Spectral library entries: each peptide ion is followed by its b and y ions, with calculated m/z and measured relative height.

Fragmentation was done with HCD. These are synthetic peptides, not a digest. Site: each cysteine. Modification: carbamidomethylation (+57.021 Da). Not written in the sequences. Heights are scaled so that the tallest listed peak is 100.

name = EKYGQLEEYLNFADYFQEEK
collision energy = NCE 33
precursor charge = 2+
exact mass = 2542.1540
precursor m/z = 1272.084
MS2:
147.113   18.0 y(1)+
258.145   51.0 b(2)+
276.155   32.0 y(2)+
405.198   35.0 y(3)+
421.208   59.0 b(3)+
478.230   11.0 b(4)+
533.257   53.0 y(4)+
606.288   22.0 b(5)+
627.306   2.0 b(10)++
680.325   80.0 y(5)+
719.372   22.0 b(6)+
843.388   100.0 y(6)+
848.415   23.0 b(7)+
850.894   11.0 b(14)++
932.425   6.0 b(15)++
958.415   62.0 y(7)+
977.457   24.0 b(8)+
1029.452   58.0 y(8)+
1140.521   16.0 b(9)+
1176.521   47.0 y(9)+
1199.031   2.0 b(19)++
1207.563   10.0 y(19)++
1253.605   16.0 b(10)+
1290.564   57.0 y(10)+
1367.648   15.0 b(11)+
1403.648   36.0 y(11)+
1514.716   5.0 b(12)+
1566.711   24.0 y(12)+
1585.753   2.0 b(13)+
1695.754   13.0 y(13)+
1700.780   8.0 b(14)+
1824.796   9.0 y(14)+
1937.880   2.0 y(15)+

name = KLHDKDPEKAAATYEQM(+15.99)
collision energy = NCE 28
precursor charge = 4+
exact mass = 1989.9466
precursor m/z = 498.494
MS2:
166.053   100.0 y(1)+
242.186   3.3 b(2)+
247.640   1.1 b(4)++
294.112   9.8 y(2)+
311.687   6.5 b(5)++
369.201   34.8 b(6)++
379.245   3.3 b(3)+
388.212   2.2 b(10)+++
411.891   5.4 b(11)+++
435.570   7.6 b(12)+++
469.253   21.7 b(13)+++
482.248   4.3 b(8)++
523.607   21.7 b(14)+++
546.296   6.5 b(9)++
566.621   52.2 b(15)+++
581.814   4.3 b(10)++
609.307   14.1 b(16)+++
617.333   4.3 b(11)++
622.367   3.3 b(5)+
627.787   2.2 y(11)++
652.852   12.0 b(12)++
703.375   40.2 b(13)++
737.394   9.8 b(6)+
784.907   40.2 b(14)++
849.428   29.3 b(15)++

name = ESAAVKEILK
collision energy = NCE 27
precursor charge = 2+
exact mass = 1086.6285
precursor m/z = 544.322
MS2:
147.113   88.0 y(1)+
217.082   25.0 b(2)+
260.197   36.0 y(2)+
288.119   29.0 b(3)+
359.156   29.0 b(4)+
365.247   7.0 y(6)++
373.281   21.0 y(3)+
400.766   19.0 y(7)++
414.727   3.0 b(8)++
436.284   95.0 y(8)++
458.225   16.0 b(5)+
479.800   100.0 y(9)++
502.324   29.0 y(4)+
586.320   3.0 b(6)+
630.419   97.0 y(5)+
715.362   20.0 b(7)+
729.487   85.0 y(6)+
800.524   80.0 y(7)+
828.446   47.0 b(8)+
871.561   63.0 y(8)+
941.530   46.0 b(9)+
958.593   10.0 y(9)+

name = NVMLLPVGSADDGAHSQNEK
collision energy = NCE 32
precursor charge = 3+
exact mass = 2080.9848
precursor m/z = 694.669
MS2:
147.113   5.0 y(1)+
214.119   39.0 b(2)+
276.155   2.0 y(2)+
345.159   35.0 b(3)+
390.198   3.0 y(3)+
458.243   19.0 b(4)+
571.327   5.0 b(5)+
586.252   2.0 y(11)++
605.289   12.0 y(5)+
629.768   1.0 y(12)++
658.279   23.0 y(13)++
707.813   7.0 y(14)++
742.348   10.0 y(6)+
756.340   100.0 y(15)++
812.882   19.0 y(16)++
813.385   21.0 y(7)+
870.406   13.0 y(8)+
985.433   9.0 y(9)+
1100.460   10.0 y(10)+
1171.497   5.0 y(11)+
1258.529   5.0 y(12)+
1315.551   23.0 y(13)+
1414.619   2.0 y(14)+
1511.672   7.0 y(15)+

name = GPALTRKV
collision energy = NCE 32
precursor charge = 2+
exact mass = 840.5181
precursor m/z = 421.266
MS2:
118.086   7.0 y(1)+
155.081   41.0 b(2)+
226.119   27.0 b(3)+
246.181   4.0 y(2)+
308.711   2.0 y(5)++
339.203   1.0 b(4)+
344.229   2.0 y(6)++
362.727   1.0 b(7)++
392.756   22.0 y(7)++
402.282   5.0 y(3)+
503.330   47.0 y(4)+
596.352   2.0 b(6)+
616.414   57.0 y(5)+
687.451   100.0 y(6)+
724.446   2.0 b(7)+

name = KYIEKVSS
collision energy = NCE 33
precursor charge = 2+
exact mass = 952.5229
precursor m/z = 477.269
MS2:
106.050   30.0 y(1)+
193.082   100.0 y(2)+
292.166   20.0 b(2)+
381.231   10.0 b(6)++
405.250   25.0 b(3)+
420.245   55.0 y(4)+
424.747   5.0 b(7)++
534.292   55.0 b(4)+
549.288   50.0 y(5)+
662.387   95.0 b(5)+
761.456   25.0 b(6)+
825.435   55.0 y(7)+

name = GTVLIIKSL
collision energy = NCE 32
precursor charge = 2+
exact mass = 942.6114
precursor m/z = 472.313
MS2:
132.102   20.3 y(1)+
159.076   17.6 b(2)+
219.134   18.9 y(2)+
258.145   28.4 b(3)+
347.229   100.0 y(3)+
371.229   24.3 b(4)+
460.313   63.5 y(4)+
484.313   6.8 b(5)+
573.397   59.5 y(5)+
686.481   45.9 y(6)+
785.549   5.4 y(7)+

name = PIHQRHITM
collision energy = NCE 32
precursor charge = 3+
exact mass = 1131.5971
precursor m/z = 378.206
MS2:
150.058   95.0 y(1)+
211.144   17.0 b(2)+
251.106   46.0 y(2)+
316.685   16.0 b(5)++
348.203   14.0 b(3)+
385.214   100.0 b(6)++
441.756   4.0 b(7)++
461.737   26.0 y(7)++
476.262   9.0 b(4)+
518.279   12.0 y(8)++
632.363   61.0 b(5)+
657.350   13.0 y(5)+
769.422   54.0 b(6)+
785.409   31.0 y(6)+

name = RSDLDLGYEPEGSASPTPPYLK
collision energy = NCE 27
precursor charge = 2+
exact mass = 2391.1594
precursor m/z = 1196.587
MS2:
359.167   14.3 b(3)+
587.278   57.1 b(5)+
617.366   100.0 y(5)+
815.466   14.3 y(7)+
1049.490   42.8 b(9)+
1343.684   28.6 y(13)+
1577.708   14.3 b(15)+
1775.808   42.8 b(17)+
1805.896   14.3 y(17)+